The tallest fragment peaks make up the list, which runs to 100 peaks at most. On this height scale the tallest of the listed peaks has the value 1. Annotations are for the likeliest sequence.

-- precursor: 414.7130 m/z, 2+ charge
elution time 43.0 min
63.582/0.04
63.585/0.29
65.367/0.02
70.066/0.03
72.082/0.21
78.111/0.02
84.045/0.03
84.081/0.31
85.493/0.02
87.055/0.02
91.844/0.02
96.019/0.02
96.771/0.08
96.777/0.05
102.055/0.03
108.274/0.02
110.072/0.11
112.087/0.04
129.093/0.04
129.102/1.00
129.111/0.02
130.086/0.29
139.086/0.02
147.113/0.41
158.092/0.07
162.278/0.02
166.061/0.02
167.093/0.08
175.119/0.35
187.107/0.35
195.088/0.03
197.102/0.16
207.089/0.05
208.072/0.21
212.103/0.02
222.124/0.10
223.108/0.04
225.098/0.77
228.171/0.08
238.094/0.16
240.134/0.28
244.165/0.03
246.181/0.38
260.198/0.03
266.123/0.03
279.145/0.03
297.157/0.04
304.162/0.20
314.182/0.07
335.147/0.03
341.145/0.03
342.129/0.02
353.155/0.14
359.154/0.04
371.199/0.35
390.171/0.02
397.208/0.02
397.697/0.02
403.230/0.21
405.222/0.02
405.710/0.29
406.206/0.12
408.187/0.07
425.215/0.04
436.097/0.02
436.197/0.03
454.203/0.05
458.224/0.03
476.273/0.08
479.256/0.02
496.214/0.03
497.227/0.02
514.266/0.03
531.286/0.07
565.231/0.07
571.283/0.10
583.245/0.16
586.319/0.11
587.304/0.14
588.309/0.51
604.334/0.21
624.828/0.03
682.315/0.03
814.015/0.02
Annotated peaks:
y1: 147.113
y2: 246.181
y4: 476.273
y5: 604.334
y6^2: 371.199
b2: 225.098
b3: 353.155
b4: 454.203
b5: 583.245
b6: 682.315
y1-H2O: 129.102
y1-NH3: 130.086
y2-H2O: 228.171
y5-H2O: 586.319
y5-NH3: 587.304
b2-H2O: 207.089
b3-H2O: 335.147
b4-H2O: 436.197
b5-H2O: 565.231
a2: 197.102
parent-H2O^2: 405.710
parent-NH3^2: 406.206
internal-HQ: 266.123
internal-QTE-H2O: 341.145
internal-QTE: 359.154
internal-QTEV: 458.224
internal-HQTE: 496.214
imm. V: 72.082
imm. E-H2O: 84.045
imm. K-NH3: 84.081
imm. E: 102.055
imm. H: 110.072
Best match: SHQTEVK
Confidence: 99%
Other contenders: none
Modifications: none
Backbone bonds with an ion: 6 of 6
Measured neutral mass: 827.411 Da

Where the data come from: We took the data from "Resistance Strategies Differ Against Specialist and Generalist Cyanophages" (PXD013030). Sample details: organism: Synechococcus; treatment: cyanophage infection. The digestion used trypsin. Fragmentation by HCD; spectra measured on Q Exactive.